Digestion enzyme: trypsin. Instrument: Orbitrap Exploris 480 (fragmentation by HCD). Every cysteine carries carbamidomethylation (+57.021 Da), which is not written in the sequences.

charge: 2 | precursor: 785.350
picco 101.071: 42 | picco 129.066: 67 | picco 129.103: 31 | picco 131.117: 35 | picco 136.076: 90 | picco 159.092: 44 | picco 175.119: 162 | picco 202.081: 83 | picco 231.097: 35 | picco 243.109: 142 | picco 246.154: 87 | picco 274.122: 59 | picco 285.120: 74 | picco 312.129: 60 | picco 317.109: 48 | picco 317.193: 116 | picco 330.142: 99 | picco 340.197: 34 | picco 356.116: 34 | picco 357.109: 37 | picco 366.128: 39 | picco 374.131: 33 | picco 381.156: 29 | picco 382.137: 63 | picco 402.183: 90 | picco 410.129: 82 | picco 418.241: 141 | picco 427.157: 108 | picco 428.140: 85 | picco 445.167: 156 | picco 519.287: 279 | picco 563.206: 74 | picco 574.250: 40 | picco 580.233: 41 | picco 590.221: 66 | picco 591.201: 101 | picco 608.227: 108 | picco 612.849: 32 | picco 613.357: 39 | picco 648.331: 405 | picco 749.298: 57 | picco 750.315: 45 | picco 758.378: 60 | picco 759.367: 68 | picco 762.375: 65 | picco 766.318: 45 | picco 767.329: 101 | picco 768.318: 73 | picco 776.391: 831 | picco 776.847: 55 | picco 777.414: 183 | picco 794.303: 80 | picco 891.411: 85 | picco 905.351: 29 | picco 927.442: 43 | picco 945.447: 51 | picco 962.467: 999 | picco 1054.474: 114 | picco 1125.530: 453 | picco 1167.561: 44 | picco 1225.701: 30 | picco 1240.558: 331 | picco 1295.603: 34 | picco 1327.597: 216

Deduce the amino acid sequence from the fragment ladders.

Precursor record: m/z 785.350 | charge 2+ | neutral mass 1568.685 Da.

y ions, from the C-terminus, starting at water plus a proton (19.018):
y1 175.119: +156.101 = R
y2 246.154: +71.035 = A
y3 317.193: +71.039 = A
y4 418.241: +101.048 = T
y5 519.287: +101.046 = T
y6 648.331: +129.044 = E
y7 776.391: +128.060 = Q
y8 962.467: +186.076 = W
y9 1125.530: +163.063 = Y
y10 1240.558: +115.028 = D
y11 1327.597: +87.039 = S
Going from the last y ion to the whole peptide (MH+): 242.10 = tentatively N + Q, order unknown

b series read N-terminus first; origin at a proton (1.007):
b 129.066: +128.059 = tentatively Q, or A + G, order unknown
b 243.109: +114.043 = N
b 330.142: +87.033 = S
b 445.167: +115.025 = D
b 608.227: +163.060 = Y
b 794.303: +186.076 = W

Result: <gap 128.059>NSDYWQETTAAR, incomplete where a mass is shown.

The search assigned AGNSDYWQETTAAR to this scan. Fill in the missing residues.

128.059 = AG (calculated 128.059)
Its calculated mass is 1568.686 Da, and the precursor gives 1568.685.

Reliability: 99%
Assignments:
- a2, 101.071
- b2, 129.066
- imm Y, 136.076
- imm W, 159.092
- y1, 175.119
- internal NS, 202.081
- internal ET, 231.097
- b3, 243.109
- y2, 246.154
- b4-H2O, 312.129
- internal NSD, 317.109
- y3, 317.193
- b4, 330.142
- internal SDY, 366.128
- internal GNSD, 374.131
- y4, 418.241
- b5-H2O, 427.157
- b5-NH3, 428.140
- b5, 445.167
- y5, 519.287
- a6, 580.233
- b6-H2O, 590.221
- b6-NH3, 591.201
- b6, 608.227
- y6, 648.331
- y7-H2O, 758.378
- y7-NH3, 759.367
- a7, 766.318
- y7, 776.391
- b7, 794.303
- y8-NH3, 945.447
- y8, 962.467
- y9, 1125.530
- y10, 1240.558
- y11, 1327.597
Probably mixed in: ICQIYEGTSDVQR/2 at m/z 784.87, with b2 274.122, b3 402.183, y7 762.375, y8 891.411, y9 1054.474, y10 1167.561